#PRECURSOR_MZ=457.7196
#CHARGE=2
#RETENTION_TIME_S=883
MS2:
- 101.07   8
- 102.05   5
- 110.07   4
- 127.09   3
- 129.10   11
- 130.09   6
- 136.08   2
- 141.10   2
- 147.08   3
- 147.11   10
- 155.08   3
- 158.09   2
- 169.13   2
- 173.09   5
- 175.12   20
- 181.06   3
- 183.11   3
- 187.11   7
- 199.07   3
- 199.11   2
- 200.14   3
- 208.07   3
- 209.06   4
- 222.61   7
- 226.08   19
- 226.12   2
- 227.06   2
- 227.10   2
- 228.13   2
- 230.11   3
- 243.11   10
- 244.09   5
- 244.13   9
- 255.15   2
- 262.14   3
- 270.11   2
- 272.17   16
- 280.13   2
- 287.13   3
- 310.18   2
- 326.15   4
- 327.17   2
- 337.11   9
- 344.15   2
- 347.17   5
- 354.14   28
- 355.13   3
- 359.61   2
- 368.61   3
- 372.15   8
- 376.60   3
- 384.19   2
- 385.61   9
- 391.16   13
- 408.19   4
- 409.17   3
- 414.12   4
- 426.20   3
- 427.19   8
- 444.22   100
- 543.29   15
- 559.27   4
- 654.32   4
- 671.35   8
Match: ENQVPGDR
Confidence in the match: 0.99
PTMs: none; Elemental formula: C36H59N13O15; Bonds covered: 5 of 7; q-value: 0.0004
Interpreted peaks: 101.07 is imm(Q); 102.05 is a1; 127.09 is internal PG-CO; 155.08 is internal PG; 158.09 is y1-NH3; 175.12 is y1; 200.14 is internal QV-CO; 222.61 is y4++; 226.08 is b2-H2O; 227.06 is b2-NH3; 228.13 is internal QV; 243.11 is internal NQ; 244.09 is b2; 270.11 is internal PGD; 327.17 is y6-H2O++; 344.15 is a3; 347.17 is y3; 354.14 is b3-H2O; 355.13 is b3-NH3; 372.15 is b3; 426.20 is y4-H2O; 427.19 is y4-NH3; 444.22 is y4; 543.29 is y5; 654.32 is y6-NH3; 671.35 is y6

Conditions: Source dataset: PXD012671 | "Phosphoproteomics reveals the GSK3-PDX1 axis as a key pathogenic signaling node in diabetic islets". The study covers Homo sapiens and Mus musculus. Sample details: material: pancreatic islets. Peptides were produced with trypsin as the protease. Measured on Q Exactive (HCD).